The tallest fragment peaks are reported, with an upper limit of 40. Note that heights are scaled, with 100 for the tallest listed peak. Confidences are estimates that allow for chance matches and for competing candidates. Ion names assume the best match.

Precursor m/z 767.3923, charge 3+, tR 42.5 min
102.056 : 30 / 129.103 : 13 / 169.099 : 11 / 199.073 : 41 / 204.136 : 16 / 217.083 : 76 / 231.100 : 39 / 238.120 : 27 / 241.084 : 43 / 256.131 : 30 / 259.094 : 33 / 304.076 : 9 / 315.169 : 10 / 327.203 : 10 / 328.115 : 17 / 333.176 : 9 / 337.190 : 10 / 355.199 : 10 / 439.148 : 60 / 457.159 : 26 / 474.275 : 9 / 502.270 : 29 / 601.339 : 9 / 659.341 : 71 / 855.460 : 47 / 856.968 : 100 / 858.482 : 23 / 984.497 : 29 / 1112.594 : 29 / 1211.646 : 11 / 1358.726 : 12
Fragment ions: 102.056 = a1 | 129.103 = y1-H2O | 169.099 = PA internal | 199.073 = ES-H2O internal | 204.136 = y2 | 217.083 = ES internal | 231.100 = a2 | 238.120 = PAS-H2O internal | 241.084 = b2-H2O | 256.131 = PAS internal | 259.094 = b2 | 315.169 = y3-H2O | 328.115 = b3-H2O | 333.176 = y3 | 337.190 = KEP-H2O internal | 355.199 = KEP internal | 457.159 = b4-H2O | 502.270 = PASVF internal | 601.339 = PASVFV internal | 659.341 = y7 | 855.460 = y9 | 856.968 = y17 2+ | 984.497 = y10 | 1112.594 = y11 | 1211.646 = y12 | 1358.726 = y13
Plausible peptides:
1) EESEIPASVFVKEPVPSAAEGK | 0.90
Molecular formula: C102H162N24O36; Calculated mass: 2299.1584 Da; Explained intensity: 87%; Backbone bonds with an ion: 10 of 21; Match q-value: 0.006; Organism: Mus musculus; Observed mass: 2299.155 Da; Specificity: one end was not made by the enzyme

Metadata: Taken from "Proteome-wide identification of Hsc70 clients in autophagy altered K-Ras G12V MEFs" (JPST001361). This one is from Mus musculus. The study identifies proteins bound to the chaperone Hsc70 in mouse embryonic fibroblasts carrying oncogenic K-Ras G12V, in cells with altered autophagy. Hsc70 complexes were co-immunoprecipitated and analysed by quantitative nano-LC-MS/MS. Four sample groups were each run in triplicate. Hsc70 co-immunoprecipitation from MEF lysates, followed by nano-LC-MS/MS on a Q Exactive. The sample: strain: mouse embryonic fibroblasts, K-Ras G12V; material: cells; extract: Hsc70 co-immunoprecipitation. The peptides result from digestion with trypsin. Spectrometer: Q Exactive.